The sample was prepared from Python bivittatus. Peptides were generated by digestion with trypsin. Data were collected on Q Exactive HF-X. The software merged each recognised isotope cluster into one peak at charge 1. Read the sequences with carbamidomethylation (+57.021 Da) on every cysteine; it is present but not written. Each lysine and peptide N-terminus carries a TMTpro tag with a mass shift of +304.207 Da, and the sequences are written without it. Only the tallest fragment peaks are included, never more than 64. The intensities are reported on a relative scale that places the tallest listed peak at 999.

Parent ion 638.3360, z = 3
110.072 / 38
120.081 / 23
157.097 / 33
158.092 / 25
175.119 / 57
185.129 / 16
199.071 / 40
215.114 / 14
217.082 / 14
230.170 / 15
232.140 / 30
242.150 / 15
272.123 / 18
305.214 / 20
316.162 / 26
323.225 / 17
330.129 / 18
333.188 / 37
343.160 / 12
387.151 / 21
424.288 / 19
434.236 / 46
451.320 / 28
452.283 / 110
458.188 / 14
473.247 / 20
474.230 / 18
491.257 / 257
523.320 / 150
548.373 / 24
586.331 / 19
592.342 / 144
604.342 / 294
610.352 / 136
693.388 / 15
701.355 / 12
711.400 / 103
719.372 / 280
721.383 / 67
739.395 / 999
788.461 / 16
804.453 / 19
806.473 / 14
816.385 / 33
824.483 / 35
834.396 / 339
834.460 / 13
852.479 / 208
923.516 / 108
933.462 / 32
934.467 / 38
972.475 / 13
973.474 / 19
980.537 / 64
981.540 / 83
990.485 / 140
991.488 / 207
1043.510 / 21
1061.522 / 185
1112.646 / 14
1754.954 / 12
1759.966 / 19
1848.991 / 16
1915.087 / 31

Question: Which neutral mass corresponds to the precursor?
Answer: A neutral mass of 1911.986 Da follows from (m/z − 1.00728) × 3.

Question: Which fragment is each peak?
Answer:
| m/z | ion |
|---|---|
| 175.119 | y1 |
| 232.140 | y2 |
| 333.188 | y3 |
| 434.236 | y4 |
| 491.257 | y5 |
| 604.342 | y6 |
| 719.372 | y7 |
| 834.396 | y8 |
| 933.462 | y9 |
| 990.485 | y10 |
| 1061.522 | y11 |
| 452.283 | b1 |
| 523.320 | b2 |
| 610.352 | b3 |
| 739.395 | b4 |
| 852.479 | b5 |
| 923.516 | b6 |
| 980.537 | b7 |
| 158.092 | y1-NH3 |
| 215.114 | y2-NH3 |
| 316.162 | y3-NH3 |
| 473.247 | y5-H2O |
| 474.230 | y5-NH3 |
| 586.331 | y6-H2O |
| 701.355 | y7-H2O |
| 816.385 | y8-H2O |
| 972.475 | y10-H2O |
| 1043.510 | y11-H2O |
| 592.342 | b3-H2O |
| 721.383 | b4-H2O |
| 424.288 | a1 |
| 711.400 | a4 |
| 824.483 | a5 |
| 157.097 | int. GV |
| 185.129 | int. IA |
| 199.071 | int. SE-H2O |
| 217.082 | int. SE |
| 242.150 | int. IAG |
| 272.123 | int. GVD |
| 330.129 | int. VDD |
| 343.160 | int. AGVD |
| 387.151 | int. GVDD |
| 120.081 | immonium F |
| 305.214 | cleaved tag |

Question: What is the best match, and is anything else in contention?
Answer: FASEIAGVDDLGTTGR
Confidence: 0.99
Other possibilities: nothing close

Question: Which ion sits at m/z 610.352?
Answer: The ion at m/z 610.352 is b3, corresponding to the first 3 residues (FAS), charge 1+.

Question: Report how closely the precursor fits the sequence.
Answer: Against the calculated m/z of 638.3360, the error is 0.0 ppm.